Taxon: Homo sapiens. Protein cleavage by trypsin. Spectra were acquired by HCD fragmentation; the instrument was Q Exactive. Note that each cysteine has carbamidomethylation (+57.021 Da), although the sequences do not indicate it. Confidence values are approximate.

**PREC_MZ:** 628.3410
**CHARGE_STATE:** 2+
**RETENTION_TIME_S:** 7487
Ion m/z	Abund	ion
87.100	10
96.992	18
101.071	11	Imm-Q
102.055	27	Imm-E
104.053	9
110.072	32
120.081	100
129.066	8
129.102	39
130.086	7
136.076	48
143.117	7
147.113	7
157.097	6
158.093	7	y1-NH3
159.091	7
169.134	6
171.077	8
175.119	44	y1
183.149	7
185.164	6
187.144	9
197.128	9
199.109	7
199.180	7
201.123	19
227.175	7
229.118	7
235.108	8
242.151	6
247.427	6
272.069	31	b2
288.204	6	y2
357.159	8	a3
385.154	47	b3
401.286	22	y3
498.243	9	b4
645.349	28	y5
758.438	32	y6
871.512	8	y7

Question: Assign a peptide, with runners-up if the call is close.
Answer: (-17.03)-QCLLLEDLIR
Probability correct: 99%
Alternatives: -

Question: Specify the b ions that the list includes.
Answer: b2, b3 and b4.

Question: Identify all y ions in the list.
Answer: y1, y2, y3, y5, y6 and y7.

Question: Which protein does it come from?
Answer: Mediator of RNA polymerase II transcription subunit 12 (MED12, Q93074), residues 1139 to 1148.